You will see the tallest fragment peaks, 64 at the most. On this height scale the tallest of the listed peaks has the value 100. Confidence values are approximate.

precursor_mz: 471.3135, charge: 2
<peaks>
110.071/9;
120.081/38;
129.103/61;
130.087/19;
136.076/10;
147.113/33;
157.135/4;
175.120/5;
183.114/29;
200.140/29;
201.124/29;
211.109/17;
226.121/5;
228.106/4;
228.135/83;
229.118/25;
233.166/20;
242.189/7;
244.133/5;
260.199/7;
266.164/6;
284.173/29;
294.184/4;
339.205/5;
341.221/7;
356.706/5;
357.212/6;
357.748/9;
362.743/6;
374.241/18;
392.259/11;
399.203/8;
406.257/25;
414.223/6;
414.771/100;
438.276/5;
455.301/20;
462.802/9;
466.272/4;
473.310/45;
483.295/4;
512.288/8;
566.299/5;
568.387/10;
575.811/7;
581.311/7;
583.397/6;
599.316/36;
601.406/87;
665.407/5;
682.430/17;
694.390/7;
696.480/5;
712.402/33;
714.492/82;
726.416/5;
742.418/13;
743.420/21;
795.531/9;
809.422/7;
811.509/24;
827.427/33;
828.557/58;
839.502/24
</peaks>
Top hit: INIKVNLK (confident, 99%)
Calculated mass: 940.6070 Da
Explained intensity: 56%
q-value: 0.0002
Taxon: Nitratidesulfovibrio vulgaris
Matched peaks:
129.103,y(1)-H2O
130.087,y(1)-NH3
147.113,y(1)
200.140,a(2)
211.109,b(2)-NH3
228.135,b(2)
242.189,y(2)-H2O
260.199,y(2)
341.221,b(3)
357.212,y(3)-NH3
357.748,y(6)²⁺
374.241,y(3)
406.257,y(7)-NH3²⁺
414.771,y(7)²⁺
455.301,y(4)-H2O
462.802,prec-NH3²⁺
473.310,y(4)
568.387,b(5)
601.406,y(5)
665.407,b(6)-NH3
682.430,b(6)
714.492,y(6)
811.509,y(7)-NH3
Probable second peptide in the scan: LDLSLDHK (2+, m/z 470.76): b(2) 229.118, y(2) 284.173, y(3) 399.203, y(4) 512.288, y(5) 599.316, y(6) 712.402, y(7) 827.427

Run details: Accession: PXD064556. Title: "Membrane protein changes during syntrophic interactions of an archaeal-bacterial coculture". Species listed for the study: Nitratidesulfovibrio vulgaris str. Hildenborough and Methanococcus maripaludis S2. Conditions of this sample: material: whole cells; medium: CCMA medium, anaerobic, 37 °C; time: stationary phase. Cleaved with trypsin. For these measurements the instrument was Orbitrap Exploris 480 and fragmentation was done by HCD.